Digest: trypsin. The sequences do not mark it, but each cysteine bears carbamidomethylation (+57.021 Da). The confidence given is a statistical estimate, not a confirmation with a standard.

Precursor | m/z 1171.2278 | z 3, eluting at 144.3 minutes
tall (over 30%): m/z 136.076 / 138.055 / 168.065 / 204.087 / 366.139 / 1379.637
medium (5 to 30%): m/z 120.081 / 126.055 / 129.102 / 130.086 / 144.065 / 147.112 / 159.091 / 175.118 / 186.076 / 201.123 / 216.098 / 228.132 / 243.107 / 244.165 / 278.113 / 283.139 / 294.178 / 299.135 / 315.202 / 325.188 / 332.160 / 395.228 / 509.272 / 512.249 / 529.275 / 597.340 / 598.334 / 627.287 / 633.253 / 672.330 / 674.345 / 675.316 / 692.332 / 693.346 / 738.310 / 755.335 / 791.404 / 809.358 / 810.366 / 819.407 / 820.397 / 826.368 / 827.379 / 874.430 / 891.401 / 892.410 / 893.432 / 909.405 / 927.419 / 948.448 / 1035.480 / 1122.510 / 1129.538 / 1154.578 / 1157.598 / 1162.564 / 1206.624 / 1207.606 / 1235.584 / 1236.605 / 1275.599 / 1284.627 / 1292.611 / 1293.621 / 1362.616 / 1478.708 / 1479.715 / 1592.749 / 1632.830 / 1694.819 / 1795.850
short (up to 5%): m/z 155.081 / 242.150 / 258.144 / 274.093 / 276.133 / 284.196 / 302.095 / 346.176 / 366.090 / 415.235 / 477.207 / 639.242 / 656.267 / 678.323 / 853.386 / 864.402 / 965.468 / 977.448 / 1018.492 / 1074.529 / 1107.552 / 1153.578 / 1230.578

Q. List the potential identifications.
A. VSYYNQATPGFLNYVTTNVSGLSSEFYNTFK 0.99

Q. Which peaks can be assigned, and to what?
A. 120.081 (imm(F)), 129.102 (y1-H2O), 130.086 (y1-NH3), 136.076 (imm(Y)), 147.112 (y1), 258.144 (int(SGL)), 294.178 (y2), 332.160 (b3-H2O), 395.228 (y3), 415.235 (int(PGFL)), 477.207 (int(YNQA)), 509.272 (y4), 529.275 (int(PGFLN)), 627.287 (b5), 672.330 (y5), 738.310 (b6-NH3), 755.335 (b6), 809.358 (b7-NH3), 819.407 (y6), 826.368 (b7), 909.405 (b8-H2O), 927.419 (b8), 948.448 (y7), 1035.480 (y8), 1122.510 (y9), 1235.584 (y10), 1275.599 (y11-NH3), 1284.627 (y23-NH3++), 1292.611 (y11), 1293.621 (y11 isotope), 1362.616 (y12-NH3), 1379.637 (y12), 1478.708 (y13), 1479.715 (y13 isotope), 1592.749 (y14)

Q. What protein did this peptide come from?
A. Acyl-coenzyme A thioesterase 11 (Acot11, Q8VHQ9), residues 544 to 574.

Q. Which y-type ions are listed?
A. y1, y2, y3, y4, y5, y6, y7, y8, y9, y10, y11, y12, y13 and y14.

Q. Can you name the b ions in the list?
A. b5, b6, b7 and b8.

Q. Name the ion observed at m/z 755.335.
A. It is b6 at m/z 755.335: the first 6 residues (VSYYNQ), charge 1+.